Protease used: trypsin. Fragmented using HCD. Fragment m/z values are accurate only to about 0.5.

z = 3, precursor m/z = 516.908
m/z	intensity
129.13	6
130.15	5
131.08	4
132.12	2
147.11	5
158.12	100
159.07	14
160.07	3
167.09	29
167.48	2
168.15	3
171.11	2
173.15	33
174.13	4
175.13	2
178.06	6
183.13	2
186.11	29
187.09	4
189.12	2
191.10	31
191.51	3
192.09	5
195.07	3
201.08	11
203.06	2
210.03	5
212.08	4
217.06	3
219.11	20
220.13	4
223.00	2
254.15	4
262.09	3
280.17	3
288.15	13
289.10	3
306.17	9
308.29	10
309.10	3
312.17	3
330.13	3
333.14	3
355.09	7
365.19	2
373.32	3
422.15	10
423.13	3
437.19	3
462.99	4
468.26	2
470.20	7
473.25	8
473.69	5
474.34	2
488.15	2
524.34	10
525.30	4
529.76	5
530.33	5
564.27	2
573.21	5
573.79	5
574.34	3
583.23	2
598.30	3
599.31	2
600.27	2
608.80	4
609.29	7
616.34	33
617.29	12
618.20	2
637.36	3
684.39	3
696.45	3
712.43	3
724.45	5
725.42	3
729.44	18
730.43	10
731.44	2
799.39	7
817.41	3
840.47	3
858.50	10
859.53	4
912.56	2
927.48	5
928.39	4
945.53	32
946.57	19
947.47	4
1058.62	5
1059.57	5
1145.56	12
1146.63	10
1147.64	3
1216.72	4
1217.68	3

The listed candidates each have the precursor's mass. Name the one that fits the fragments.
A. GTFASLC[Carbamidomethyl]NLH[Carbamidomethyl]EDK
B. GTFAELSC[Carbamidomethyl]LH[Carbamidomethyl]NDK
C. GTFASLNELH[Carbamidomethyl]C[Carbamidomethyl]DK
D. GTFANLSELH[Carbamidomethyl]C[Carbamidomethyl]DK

GTFANLSELH[Carbamidomethyl]C[Carbamidomethyl]DK, choice D.

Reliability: 90%
Peak annotations: y1 = 147.11, y3 = 422.15, y4 = 616.34, y5 = 729.44, y6 = 858.50, y7 = 945.53, y8 = 1058.62, b3 = 306.17, y4-H2O = 598.30, y5-NH3 = 712.43, b3-H2O = 288.15, y3 isotope = 423.13, y4 isotope = 617.29, y5 isotope = 730.43, y6 isotope = 859.53, y7 isotope = 946.57